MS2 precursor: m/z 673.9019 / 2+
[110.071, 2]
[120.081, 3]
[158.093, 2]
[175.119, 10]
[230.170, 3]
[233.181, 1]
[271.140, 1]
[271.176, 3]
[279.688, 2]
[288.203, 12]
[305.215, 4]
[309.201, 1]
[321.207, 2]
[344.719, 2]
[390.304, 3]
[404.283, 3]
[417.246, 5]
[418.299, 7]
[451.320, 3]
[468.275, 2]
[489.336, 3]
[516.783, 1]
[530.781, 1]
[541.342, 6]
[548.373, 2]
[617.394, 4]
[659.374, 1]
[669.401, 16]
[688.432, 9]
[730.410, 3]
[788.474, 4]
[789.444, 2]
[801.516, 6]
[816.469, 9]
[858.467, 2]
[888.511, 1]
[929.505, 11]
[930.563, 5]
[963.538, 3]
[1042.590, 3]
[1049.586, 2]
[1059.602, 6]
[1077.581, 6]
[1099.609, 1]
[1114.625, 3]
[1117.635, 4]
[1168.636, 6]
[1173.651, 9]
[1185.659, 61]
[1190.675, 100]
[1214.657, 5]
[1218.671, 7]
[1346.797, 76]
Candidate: [+304.2071]-IAQALEELR (0.99)
Chemical formula: C53[13C]7H104N14[15N]2O18
Source protein: Lamin B2 (Lmnb2, D3ZLC1)
Position in protein: 252-260
Protein's organism: Rattus norvegicus
Stretches of unproven order: none
Peak labels:
y(1)-NH3: 158.093
y(1): 175.119
internal-AQA: 271.140
y(2)-NH3: 271.176
y(2): 288.203
intact tag: 305.215
a(1): 390.304
y(3): 417.246
b(1): 418.299
b(2): 489.336
b(3): 617.394
y(5): 659.374
b(4): 688.432
y(6): 730.410
b(5): 801.516
y(7): 858.467
y(8): 929.505
b(6): 930.563
b(7): 1059.602
precursor: 1346.797

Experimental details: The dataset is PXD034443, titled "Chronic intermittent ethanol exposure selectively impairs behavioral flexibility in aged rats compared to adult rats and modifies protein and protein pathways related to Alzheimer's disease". Organism of origin: Rattus norvegicus. Recorded for this sample: material: hippocampus; time: young adult (8 weeks old at start); tmt mix: ethanol gavage and water gavage rats; fraction: 2. Protease for the digest: trypsin. Acquisition was done on Q Exactive HF.